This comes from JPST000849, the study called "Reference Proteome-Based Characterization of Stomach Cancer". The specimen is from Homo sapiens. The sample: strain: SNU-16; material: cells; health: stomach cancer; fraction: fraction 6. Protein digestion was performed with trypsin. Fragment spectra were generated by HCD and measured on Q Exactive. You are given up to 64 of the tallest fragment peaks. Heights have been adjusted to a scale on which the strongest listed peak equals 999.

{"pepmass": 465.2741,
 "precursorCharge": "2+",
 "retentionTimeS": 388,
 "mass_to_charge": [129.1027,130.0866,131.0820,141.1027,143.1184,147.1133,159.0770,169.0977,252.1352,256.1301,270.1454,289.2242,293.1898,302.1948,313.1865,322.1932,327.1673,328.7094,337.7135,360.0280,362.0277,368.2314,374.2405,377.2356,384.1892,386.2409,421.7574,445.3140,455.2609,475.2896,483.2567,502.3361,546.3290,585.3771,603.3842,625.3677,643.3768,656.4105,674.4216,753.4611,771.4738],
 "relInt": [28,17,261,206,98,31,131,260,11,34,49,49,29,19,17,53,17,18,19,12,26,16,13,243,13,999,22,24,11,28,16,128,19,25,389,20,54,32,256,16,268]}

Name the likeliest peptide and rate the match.
APSATGK[Label:13C(6)15N(2)]GPK[Label:13C(6)15N(2)]
P(correct): 99%

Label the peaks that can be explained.
a2+ at 141.1027, b2+ at 169.0977, b3+ at 256.1301, y6-H2O++ at 293.1898, y6++ at 302.1948, b4+ at 327.1673, y7-H2O++ at 328.7094, y7++ at 337.7135, y4+ at 445.3140, y5+ at 502.3361, y6-H2O+ at 585.3771, y6+ at 603.3842, y7-H2O+ at 656.4105, y7+ at 674.4216